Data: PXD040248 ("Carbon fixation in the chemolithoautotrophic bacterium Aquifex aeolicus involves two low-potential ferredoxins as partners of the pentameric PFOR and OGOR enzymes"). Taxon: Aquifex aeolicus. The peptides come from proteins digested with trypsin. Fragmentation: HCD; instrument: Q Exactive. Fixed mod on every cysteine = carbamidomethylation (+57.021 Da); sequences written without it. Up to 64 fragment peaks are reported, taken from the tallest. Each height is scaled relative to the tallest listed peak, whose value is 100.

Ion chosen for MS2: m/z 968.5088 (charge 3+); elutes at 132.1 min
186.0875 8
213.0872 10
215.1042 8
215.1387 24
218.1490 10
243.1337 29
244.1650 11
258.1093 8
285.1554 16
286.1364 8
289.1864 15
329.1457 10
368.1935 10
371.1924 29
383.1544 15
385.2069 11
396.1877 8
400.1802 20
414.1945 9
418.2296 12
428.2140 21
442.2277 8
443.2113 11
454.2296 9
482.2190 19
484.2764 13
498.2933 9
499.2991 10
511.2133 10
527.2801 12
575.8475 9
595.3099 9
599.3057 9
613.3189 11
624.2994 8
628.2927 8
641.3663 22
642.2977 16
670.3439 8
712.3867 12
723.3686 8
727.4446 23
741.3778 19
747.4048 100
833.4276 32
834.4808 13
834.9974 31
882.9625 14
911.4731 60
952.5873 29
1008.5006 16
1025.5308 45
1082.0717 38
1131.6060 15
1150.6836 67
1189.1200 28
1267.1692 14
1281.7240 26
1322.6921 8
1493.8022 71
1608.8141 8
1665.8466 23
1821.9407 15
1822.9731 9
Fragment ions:
218.15 y2+ +AK
289.19 y3+ +A
418.23 y4+ +E
952.59 y9+
1150.68 y11+ +PT
575.85 y11++
1281.72 y12+ +M
641.37 y12++
1493.80 y14+ +PD
747.40 y14++
1665.85 y16+ +GD
833.43 y16++
882.96 y17++ +V
1821.94 y18+ +G
911.47 y18++
1025.53 y20++ +DL
1082.07 y21++ +I
1131.61 y22++ +V
1189.12 y23++ +D
1267.17 y25++ +GV
243.13 b2+ +IE
371.19 b3+ +Q
428.21 b4+ +G
527.28 b5+ +V
741.38 b7+ +DV
1322.69 y26-NH3++
624.30 b6-H2O+
723.37 b7-H2O+
215.14 a2+
186.09 int. QG
213.09 int. DP
215.10 int. VD
258.11 int. EQ
285.16 int. QGV
329.15 int. GVGD
385.21 int. DLGV
400.18 int. QGVD
443.21 int. DVID
ID: IEQGVDVIDLGVGDPDMPTPKPIVEAAK [very strong]
Modifications: none
Theoretical neutral mass: 2902.4998 Da
Mass error: +1.7 ppm
Intensity explained: 74%
Bonds covered: 17 of 27
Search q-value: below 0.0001
From protein: LL-diaminopimelate aminotransferase (dapL, O66630)
Measured neutral mass: 2902.505 Da
Order not shown by the fragments: I1-E2, D9-L10, G13-D14, P15-D16, P18-T19, P20-V24, A27-K28